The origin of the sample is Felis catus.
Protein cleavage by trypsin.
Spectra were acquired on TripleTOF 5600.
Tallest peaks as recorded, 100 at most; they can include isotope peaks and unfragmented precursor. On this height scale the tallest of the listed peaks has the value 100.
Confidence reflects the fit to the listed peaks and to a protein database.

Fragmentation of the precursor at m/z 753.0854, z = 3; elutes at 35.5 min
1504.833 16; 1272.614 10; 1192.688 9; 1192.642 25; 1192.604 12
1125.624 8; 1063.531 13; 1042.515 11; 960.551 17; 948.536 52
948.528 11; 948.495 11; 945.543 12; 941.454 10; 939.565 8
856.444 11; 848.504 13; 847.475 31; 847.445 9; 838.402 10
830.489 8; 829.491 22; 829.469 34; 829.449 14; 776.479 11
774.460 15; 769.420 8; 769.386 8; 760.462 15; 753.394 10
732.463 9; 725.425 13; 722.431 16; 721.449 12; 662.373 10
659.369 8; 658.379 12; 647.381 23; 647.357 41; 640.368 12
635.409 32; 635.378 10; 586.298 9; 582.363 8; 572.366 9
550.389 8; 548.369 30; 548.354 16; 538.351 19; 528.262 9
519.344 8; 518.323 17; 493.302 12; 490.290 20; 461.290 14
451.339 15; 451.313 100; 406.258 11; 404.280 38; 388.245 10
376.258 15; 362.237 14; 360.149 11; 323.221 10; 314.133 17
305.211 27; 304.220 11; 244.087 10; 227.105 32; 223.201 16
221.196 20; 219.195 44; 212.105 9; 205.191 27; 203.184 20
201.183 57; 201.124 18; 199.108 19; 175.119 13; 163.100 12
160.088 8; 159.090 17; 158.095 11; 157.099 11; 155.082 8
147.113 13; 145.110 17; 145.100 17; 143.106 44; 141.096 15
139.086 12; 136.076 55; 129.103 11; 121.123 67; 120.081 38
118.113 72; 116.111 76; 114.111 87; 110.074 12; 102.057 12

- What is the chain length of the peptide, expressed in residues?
  15 residues in total.

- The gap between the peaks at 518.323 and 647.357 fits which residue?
  Spacing 129.034 -> glutamate (E), residue mass 129.043.

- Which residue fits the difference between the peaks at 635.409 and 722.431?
  The separation is 87.022, consistent with serine (S) at residue mass 87.032.

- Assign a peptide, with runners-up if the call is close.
  (itraq8)-VNELSLYSVPESPSK(itraq8) (0.99)

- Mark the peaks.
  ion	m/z
tag reporter	114.11
tag reporter	116.11
tag reporter	118.11
tag reporter	121.12
immonium Y	136.08
cleaved tag	305.21
PES internal	314.13
b1	404.28
y1	451.31
b2	518.32
y2	538.35
y3	635.41
b3	647.36
y4	722.43
b4	760.46
b5-18	829.47
b5	847.48
y6	948.53
b6	960.55
b8-18	1192.64

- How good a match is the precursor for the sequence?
  Theoretical m/z = 753.0894, thus error = -5.3 ppm.

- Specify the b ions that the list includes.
  b1, b2, b3, b4, b5 and b6.

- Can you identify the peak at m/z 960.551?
  m/z 960.551 is identified as b6, representing the first 6 residues (VNELSL), charge 1+.

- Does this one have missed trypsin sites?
  None present.